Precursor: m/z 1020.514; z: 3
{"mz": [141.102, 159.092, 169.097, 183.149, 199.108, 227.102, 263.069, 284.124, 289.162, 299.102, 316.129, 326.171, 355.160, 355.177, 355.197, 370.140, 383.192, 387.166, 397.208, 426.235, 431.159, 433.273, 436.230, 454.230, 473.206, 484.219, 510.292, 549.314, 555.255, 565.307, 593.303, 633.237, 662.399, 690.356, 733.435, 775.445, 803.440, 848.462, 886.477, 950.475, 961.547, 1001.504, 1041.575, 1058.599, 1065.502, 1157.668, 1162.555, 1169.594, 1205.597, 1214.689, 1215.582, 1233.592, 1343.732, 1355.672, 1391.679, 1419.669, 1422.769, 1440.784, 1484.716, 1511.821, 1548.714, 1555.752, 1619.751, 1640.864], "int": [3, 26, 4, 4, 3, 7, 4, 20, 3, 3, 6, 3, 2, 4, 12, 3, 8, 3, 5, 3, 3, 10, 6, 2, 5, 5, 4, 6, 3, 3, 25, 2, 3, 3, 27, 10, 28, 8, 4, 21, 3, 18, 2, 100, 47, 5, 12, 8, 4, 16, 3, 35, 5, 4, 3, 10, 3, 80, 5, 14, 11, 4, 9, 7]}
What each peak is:
  289.162 y3
  436.230 y4
  549.314 y5
  662.399 y6
  733.435 y7
  848.462 y8
  961.547 y9
  1058.599 y10
  1157.668 y11
  1214.689 y12
  1343.732 y13
  1440.784 y14
  1511.821 y15
  1640.864 y16
  433.273 b1
  593.303 b2
  690.356 b3
  803.440 b4
  950.475 b5
  1065.502 b6
  1162.555 b7
  1233.592 b8
  1419.669 b9
  1548.714 b10
  1619.751 b11
  1041.575 y10-17
  1422.769 y14-18
  886.477 b5-64
  1001.504 b6-64
  1169.594 b8-64
  1215.582 b8-18
  1355.672 b9-64
  1484.716 b10-64
  1555.752 b11-64
  565.307 a2
  775.445 a4
  1205.597 a8
  1391.679 a9
  141.102 int PA-28
  169.097 int PA
  199.108 int PE-28
  227.102 int PE
  263.069 int M[+15.9949]D
  284.124 int DPA
  316.129 int WE
  326.171 int PID
  355.160 int APEG
  355.177 int PAW
  383.192 int PEGV
  387.166 int AWE
  397.208 int PIDA
  431.159 int M[+15.9949]DPA
  473.206 int PIM[+15.9949]D
  484.219 int PAWE
  510.292 int PIDAI
  555.255 int PAWEA
  159.092 imm. W
Sequence: [+304.2071]-QC[+57.0215]PIM[+15.9949]DPAWEAPEGVPIDAIIFGGR (prob. 99%)
PTMs: a TMTpro tag on the N-terminus, carbamidomethylation on C2 and oxidation on M5
Chemical formula: C131[13C]7H212N32[15N]2O40S2
Monoisotopic mass: 3058.5217 Da
Explained intensity: 96%
Bond coverage: 22 of 24
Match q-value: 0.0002
Observed mass: 3058.520 Da
Stretches of unproven order: G23-R25

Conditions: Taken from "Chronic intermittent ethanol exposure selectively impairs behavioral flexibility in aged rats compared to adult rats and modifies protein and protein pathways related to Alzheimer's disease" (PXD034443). Material from Rattus norvegicus was analysed. Sample details: material: hippocampus; time: young adult (8 weeks old at start); tmt mix: ethanol gavage and water gavage rats; fraction: 23. Proteins were subjected to digestion with trypsin. Mass spectrometer used: Q Exactive HF.